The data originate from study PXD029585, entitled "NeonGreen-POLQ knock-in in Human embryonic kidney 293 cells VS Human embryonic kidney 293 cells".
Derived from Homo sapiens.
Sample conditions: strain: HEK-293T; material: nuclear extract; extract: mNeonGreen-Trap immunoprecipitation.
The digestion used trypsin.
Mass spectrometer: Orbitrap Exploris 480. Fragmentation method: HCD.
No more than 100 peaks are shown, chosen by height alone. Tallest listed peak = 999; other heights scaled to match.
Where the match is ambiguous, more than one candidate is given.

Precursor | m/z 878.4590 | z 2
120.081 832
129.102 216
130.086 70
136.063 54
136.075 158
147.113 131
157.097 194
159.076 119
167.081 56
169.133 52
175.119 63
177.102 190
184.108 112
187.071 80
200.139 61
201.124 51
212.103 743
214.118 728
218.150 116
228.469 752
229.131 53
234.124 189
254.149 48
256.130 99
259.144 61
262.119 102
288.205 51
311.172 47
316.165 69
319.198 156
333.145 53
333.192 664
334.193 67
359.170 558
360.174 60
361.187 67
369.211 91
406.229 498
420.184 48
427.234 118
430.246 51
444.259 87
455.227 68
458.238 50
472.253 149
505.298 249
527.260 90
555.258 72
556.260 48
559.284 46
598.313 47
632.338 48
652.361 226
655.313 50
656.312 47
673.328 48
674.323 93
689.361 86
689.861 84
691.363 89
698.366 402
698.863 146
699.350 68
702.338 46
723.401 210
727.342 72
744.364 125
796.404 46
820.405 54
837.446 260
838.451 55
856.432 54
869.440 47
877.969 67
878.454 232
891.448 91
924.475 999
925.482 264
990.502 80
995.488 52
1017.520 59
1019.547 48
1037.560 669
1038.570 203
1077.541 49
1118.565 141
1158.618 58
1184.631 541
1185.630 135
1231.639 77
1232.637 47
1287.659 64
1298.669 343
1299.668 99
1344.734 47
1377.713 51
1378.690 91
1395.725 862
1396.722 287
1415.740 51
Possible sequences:
1. VGGFPNFLSNAFVSTAK, 99%
PTMs: none
Calculated monoisotopic mass: 1754.8992 Da
Error: +2.4 ppm
Intensity explained: 75%
Bond coverage: 15 of 16
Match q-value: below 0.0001
Source protein: Tudor-interacting repair regulator protein (NUDT16L1, Q9BRJ7)
Residues the ladder does not order: V1-G2
Fragment annotation: 120.081 (imm(F)); 129.102 (a2); 130.086 (y1-17); 147.113 (y1); 157.097 (b2); 184.108 (int PN-28); 200.139 (y2-18); 201.124 (y2-17); 212.103 (int PN); 214.118 (b3); 218.150 (y2); 234.124 (int NF-28); 262.119 (int NF); 319.198 (y3); 333.192 (a4); 334.193 (a4 iso1); 359.170 (int FPN); 360.174 (int FPN iso1); 361.187 (b4); 406.229 (y4); 420.184 (int SNAF); 430.246 (a5); 458.238 (b5); 472.253 (int PNFL); 505.298 (y5); 555.258 (b6-17); 556.260 (b6-17 iso1); 559.284 (int PNFLS); 652.361 (y6); 673.328 (int PNFLSN); 689.361 (y13-18^2+); 689.861 (y13-18^2+ iso1); 698.366 (y13^2+); 698.863 (y13^2+ iso1); 723.401 (y7); 837.446 (y8); 838.451 (y8 iso1); 878.454 (p^2+); 924.475 (y9); 925.482 (y9 iso1); 1019.547 (y10-18); 1037.560 (y10); 1038.570 (y10 iso1); 1184.631 (y11); 1185.630 (y11 iso1); 1298.669 (y12); 1299.668 (y12 iso1); 1377.713 (y13-18); 1378.690 (y13-17); 1395.725 (y13); 1396.722 (y13 iso1)